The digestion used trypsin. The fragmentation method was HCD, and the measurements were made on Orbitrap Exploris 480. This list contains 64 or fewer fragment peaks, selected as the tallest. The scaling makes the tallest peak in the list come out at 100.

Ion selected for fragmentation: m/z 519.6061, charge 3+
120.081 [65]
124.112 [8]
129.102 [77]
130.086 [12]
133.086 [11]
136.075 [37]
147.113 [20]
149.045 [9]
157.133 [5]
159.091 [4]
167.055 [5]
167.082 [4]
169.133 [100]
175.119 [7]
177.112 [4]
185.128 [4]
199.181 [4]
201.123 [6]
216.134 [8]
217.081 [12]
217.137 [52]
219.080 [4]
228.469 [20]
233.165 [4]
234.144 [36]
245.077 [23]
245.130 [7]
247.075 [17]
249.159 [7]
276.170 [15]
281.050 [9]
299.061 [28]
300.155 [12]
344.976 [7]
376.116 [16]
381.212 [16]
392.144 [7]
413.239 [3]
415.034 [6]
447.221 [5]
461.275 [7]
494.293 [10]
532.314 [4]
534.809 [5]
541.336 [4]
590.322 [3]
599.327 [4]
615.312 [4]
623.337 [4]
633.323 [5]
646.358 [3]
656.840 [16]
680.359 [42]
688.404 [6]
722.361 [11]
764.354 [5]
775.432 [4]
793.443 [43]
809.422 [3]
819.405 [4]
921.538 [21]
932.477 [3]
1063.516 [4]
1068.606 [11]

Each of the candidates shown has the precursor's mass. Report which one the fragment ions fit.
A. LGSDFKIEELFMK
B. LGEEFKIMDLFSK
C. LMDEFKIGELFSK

C (LMDEFKIGELFSK).

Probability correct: 0.99
Interpreted peaks:
- y1, 147.113
- y2, 234.144
- y3, 381.212
- y4, 494.293
- y5, 623.337
- y6, 680.359
- y7, 793.443
- y8, 921.538
- y8++, 461.275
- y9, 1068.606
- y9++, 534.809
- y10++, 599.327
- y11++, 656.840
- y12++, 722.361
- b2, 245.130
- b9, 1063.516
- y1-H2O, 129.102
- y1-NH3, 130.086
- y2-H2O, 216.134
- y7-H2O, 775.432
- y10-H2O++, 590.322
- a2, 217.137
- int. DE-CO, 217.081
- int. MD-CO, 219.080
- int. DE, 245.077
- int. MD, 247.075
- int. FK, 276.170
- int. IGE, 300.155
- int. MDE, 376.116
- int. DEF, 392.144
- int. IGEL, 413.239
- int. GELF, 447.221
- immonium F, 120.081